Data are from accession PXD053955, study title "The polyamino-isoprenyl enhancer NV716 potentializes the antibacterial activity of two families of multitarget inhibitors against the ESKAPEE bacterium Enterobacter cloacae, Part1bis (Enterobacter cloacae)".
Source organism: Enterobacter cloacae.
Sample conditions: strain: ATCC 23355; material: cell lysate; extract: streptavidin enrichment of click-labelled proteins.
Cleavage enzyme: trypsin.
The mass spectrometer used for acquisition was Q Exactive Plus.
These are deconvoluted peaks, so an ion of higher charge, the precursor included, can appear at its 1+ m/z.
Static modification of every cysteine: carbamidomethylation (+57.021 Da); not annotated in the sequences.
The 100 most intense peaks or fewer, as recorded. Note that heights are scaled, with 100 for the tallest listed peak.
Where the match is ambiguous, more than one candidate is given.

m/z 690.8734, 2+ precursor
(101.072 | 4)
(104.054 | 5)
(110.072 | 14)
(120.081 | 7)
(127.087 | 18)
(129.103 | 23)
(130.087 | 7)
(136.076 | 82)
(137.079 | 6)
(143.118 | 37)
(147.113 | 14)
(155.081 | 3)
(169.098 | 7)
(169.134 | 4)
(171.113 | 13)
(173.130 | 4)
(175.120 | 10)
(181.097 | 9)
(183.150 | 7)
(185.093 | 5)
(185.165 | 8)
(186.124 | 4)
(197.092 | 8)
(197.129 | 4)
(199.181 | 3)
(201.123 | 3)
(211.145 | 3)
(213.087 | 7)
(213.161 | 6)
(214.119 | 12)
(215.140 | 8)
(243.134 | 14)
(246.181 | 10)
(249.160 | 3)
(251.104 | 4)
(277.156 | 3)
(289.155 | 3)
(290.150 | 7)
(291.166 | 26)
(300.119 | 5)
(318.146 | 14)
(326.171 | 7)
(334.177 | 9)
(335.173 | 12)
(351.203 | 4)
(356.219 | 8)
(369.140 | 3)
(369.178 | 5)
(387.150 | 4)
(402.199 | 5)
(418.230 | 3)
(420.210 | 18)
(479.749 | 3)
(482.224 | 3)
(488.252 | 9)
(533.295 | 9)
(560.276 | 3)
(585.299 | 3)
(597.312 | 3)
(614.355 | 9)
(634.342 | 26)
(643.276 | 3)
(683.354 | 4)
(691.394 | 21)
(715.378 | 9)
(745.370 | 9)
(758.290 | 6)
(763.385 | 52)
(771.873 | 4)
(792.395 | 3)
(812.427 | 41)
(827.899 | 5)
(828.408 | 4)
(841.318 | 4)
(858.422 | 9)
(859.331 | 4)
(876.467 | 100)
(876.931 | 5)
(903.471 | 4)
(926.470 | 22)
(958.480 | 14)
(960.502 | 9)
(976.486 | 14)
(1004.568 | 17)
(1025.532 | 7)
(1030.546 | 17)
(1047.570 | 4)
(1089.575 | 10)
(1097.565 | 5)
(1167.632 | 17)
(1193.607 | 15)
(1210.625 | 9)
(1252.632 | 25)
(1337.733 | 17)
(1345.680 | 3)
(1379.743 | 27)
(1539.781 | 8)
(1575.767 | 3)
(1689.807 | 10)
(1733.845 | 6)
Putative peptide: GIYK(+43.01)LETIEGSK
Confidence in the match: 0.65
Runners-up: GIYK(+43.01)LETLEGSK - 0.25
Fragment ions (best match):
147.113	y1
291.166	y3
420.210	y4
533.295	y5
634.342	y6
763.385	y7
876.467	y8
1047.570	y9
1210.625	y10
171.113	b2
334.177	b3
129.103	y1-H2O
130.087	y1-NH3
402.199	y4-H2O
745.370	y7-H2O
1030.546	y9-NH3
1193.607	y10-NH3
597.312	y10-NH3(2+)
488.252	b4-NH3
143.118	a2
197.129	int(TI-H2O)
215.140	int(TI)
243.134	int(LE)
249.160	int(IY-CO)
277.156	int(IY)
335.173	int(YK(+43.01))
136.076	imm. Y
137.079	imm. Y M+1